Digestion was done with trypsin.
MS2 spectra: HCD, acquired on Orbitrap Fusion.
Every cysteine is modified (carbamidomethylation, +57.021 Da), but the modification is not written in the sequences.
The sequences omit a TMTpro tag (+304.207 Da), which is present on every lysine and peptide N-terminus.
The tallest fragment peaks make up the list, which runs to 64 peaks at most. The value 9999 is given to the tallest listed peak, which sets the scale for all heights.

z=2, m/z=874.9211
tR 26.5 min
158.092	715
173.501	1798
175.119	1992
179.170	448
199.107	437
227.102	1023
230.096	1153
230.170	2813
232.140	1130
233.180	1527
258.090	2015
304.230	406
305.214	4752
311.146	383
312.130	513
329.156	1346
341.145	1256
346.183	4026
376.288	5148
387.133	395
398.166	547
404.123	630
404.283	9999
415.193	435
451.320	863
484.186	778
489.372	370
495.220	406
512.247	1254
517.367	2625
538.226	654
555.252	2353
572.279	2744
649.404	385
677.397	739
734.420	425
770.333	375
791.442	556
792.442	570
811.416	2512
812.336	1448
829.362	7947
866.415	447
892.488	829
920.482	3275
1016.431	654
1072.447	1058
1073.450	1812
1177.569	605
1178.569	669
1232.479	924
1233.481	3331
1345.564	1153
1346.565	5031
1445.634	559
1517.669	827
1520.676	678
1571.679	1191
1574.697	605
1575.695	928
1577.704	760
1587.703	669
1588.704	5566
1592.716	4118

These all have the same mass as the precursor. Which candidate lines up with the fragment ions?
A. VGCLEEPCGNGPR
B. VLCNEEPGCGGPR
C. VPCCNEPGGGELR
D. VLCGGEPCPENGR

D (VLCGGEPCPENGR). Matched ions (b and y): 5 for A, 11 for B, 4 for C and 15 for D.

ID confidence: 99%
Annotated peaks:
y1-NH3	158.092
y1	175.119
int(EP-CO)	199.107
int(EP)	227.102
int(PC-CO)	230.096
y2	232.140
int(PC)	258.090
tag ion	305.214
y3-NH3	329.156
int(PEN)	341.145
y3	346.183
a1	376.288
int(EPC)	387.133
int(PENG)	398.166
int(CGGE)	404.123
b1	404.283
int(EPCP)	484.186
a2	489.372
b2	517.367
y5-NH3	555.252
y5	572.279
a3	649.404
b3	677.397
b4	734.420
b5	791.442
b5 M+1	792.442
y7-NH3	812.336
y7	829.362
precursor-NH3²⁺	866.415
a6	892.488
b6	920.482
y10	1072.447
b8	1177.569
b8 M+1	1178.569
y11	1232.479
y12	1345.564